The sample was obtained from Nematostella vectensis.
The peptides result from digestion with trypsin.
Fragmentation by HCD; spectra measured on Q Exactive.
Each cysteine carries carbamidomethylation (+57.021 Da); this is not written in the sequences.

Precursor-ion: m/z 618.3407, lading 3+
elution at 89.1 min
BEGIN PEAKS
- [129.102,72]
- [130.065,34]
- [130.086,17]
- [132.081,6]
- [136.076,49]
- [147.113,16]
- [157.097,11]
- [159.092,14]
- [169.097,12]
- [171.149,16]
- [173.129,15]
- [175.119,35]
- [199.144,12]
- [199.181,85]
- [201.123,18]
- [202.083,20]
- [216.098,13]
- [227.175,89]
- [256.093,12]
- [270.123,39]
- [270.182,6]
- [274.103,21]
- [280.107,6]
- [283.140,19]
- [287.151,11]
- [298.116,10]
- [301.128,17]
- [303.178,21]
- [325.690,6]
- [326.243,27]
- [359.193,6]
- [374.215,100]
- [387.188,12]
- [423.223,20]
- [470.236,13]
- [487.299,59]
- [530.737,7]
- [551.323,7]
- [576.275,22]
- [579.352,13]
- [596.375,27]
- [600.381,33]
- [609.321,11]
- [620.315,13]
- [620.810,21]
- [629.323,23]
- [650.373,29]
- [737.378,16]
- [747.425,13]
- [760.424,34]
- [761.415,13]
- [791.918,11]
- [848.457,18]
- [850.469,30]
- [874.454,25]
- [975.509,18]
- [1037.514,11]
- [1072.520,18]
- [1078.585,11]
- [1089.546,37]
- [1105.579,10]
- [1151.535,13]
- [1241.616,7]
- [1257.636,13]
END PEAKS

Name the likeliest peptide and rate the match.
ILVVGNPANTNCLIAQR, confident, 99%

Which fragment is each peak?
int VG-CO 129.10 | int VG 157.10 | int PA 169.10 | int VV-CO 171.15 | y1 175.12 | int VV 199.14 | a2 199.18 | int NT 216.10 | b2 227.18 | int NPA 283.14 | y2 303.18 | b3 326.24 | y3 374.22 | y4 487.30 | b6-NH3 579.35 | b6 596.38 | y5 600.38 | y11-H2O^2 620.32 | y11-NH3^2 620.81 | y11^2 629.32 | y7 874.45 | y8 975.51 | y9-NH3 1072.52 | y9 1089.55 | y11 1257.64

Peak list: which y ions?
y1, y2, y3, y4, y5, y7, y8, y9 and y11.

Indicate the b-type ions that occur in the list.
b2, b3 and b6.

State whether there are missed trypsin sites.
It has none.

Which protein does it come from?
Malate dehydrogenase, cytoplasmic (NEMVEDRAFT_v1g185681, A7S4V3), residues 126 to 142.